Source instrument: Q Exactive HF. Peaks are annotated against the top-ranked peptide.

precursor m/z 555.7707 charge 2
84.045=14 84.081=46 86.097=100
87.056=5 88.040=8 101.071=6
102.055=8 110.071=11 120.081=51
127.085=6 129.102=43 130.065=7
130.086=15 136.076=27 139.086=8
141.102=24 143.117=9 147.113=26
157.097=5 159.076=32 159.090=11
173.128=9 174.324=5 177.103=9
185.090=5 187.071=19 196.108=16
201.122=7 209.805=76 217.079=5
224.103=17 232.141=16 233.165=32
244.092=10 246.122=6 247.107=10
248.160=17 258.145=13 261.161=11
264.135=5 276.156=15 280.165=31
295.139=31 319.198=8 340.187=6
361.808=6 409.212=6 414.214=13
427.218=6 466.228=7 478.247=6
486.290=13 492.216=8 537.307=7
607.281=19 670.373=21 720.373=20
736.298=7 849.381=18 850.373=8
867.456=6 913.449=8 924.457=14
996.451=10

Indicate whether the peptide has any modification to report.
Yes. Modification(s): deamidation on N1.

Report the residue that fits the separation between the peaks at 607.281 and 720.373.
Taking the difference yields 113.092, in agreement with leucine or isoleucine (L/I), residue mass 113.084.

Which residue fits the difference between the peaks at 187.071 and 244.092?
Spacing 57.021 -> glycine (G), residue mass 57.021.

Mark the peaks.
y1: 147.113
y2: 248.160
y4: 478.247
y5: 607.281
y6: 720.373
y7: 867.456
y8: 924.457
b2: 187.071
b3: 244.092
y1-H2O: 129.102
y1-NH3: 130.086
y5-H2O^2: 295.139
a1: 88.040
a2: 159.076
Imm-E-H2O: 84.045
Imm-K-NH3: 84.081
Imm-L/I: 86.097
Imm-E: 102.055
Imm-F: 120.081

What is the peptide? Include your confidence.
N(deam)AGFIEETTK, 99%

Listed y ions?
y1, y2, y4, y5, y6, y7 and y8.

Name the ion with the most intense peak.
m/z 86.097, ion Imm-L/I, the immonium ion of leucine or isoleucine.

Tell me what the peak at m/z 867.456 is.
m/z 867.456 is assigned as y7, that is, the last 7 residues (FIEETTK), charge 1+.

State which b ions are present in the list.
b2 and b3.